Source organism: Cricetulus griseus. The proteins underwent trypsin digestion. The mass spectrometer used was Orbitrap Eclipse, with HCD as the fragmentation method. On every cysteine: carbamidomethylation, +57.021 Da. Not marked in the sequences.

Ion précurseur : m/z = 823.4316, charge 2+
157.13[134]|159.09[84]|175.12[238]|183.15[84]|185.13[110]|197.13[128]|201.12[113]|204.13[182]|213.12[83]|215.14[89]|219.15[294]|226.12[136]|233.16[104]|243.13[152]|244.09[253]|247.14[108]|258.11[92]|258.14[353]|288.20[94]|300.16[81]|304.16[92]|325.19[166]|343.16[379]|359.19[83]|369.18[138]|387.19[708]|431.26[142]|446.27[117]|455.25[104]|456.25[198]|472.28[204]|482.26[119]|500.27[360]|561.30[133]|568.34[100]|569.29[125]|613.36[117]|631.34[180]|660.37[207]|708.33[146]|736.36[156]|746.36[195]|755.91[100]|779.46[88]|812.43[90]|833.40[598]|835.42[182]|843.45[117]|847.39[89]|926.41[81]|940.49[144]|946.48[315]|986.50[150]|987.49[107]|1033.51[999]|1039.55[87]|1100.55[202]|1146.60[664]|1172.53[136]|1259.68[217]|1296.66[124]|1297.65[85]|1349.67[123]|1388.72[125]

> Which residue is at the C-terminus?
K, lysine.

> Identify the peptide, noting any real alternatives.
#1 SGIEILSLSDAENLGK (confidence 0.99)

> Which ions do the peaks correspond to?
1033.51 y(10)
387.19 b(4)
1146.60 y(11)
833.40 y(8)
500.27 b(5)
258.14 b(3)
946.48 y(9)
244.09 int EN
1259.68 y(12)
746.36 y(7)
204.13 y(2)
631.34 y(6)
243.13 int IE
431.26 y(4)
369.18 b(4)-H2O
1388.72 y(13)
482.26 b(5)-H2O
613.36 b(6)
201.12 int LS
215.14 int IE-CO
359.19 a(4)
300.16 int GIE

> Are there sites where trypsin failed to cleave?
Missed cleavages: none.

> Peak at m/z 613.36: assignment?
The identity of the m/z 613.36 peak is b(6): the first 6 residues (SGIEIL), charge 1+.